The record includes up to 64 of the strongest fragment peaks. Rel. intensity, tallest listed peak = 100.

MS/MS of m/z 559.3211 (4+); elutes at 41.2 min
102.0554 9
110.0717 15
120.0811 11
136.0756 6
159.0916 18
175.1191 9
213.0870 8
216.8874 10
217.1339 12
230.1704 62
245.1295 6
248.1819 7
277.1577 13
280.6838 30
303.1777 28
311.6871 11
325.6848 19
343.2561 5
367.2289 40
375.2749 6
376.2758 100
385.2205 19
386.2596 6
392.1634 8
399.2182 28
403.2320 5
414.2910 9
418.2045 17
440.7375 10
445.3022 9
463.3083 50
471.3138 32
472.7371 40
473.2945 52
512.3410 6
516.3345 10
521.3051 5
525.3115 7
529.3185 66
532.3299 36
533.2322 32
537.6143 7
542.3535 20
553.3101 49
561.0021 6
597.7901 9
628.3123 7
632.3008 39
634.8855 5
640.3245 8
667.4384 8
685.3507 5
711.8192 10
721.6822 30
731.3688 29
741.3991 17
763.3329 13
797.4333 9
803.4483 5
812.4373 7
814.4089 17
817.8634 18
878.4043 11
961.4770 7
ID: (+229.16)-ALGPVESLQGHLQDPSK(+229.16) - fairly confident, 90%
Modified residues: a TMT 6/10/11-plex tag on the N-terminus and a TMT 6/10/11-plex tag on K17 | Molecular formula: C93[13C]8H166N24[15N]2O30 | Precursor error: +3.6 ppm | Protein: Lethal(2) giant larvae protein homolog 1 (Llgl1, Q8K4K5) | Species: Rattus norvegicus | Observed mass: 2233.255 Da
Assignments:
376.2758  y1
230.1704  intact tag
463.3083  y2
471.3138  b3
280.6838  y3++
542.3535  y3-H2O
110.0717  H immonium
414.2910  b2
445.3022  y2-H2O
102.0554  E immonium
667.4384  b5
803.4483  y5

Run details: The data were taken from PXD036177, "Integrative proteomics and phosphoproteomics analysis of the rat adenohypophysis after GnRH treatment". Sample source (organism): Rattus norvegicus. Sample conditions: material: adenohypophysis; multiplexed conditions: negative control and GnRH (gonadorelin) treated. Digestion: trypsin. Instrument: Q Exactive HF (fragmentation by HCD).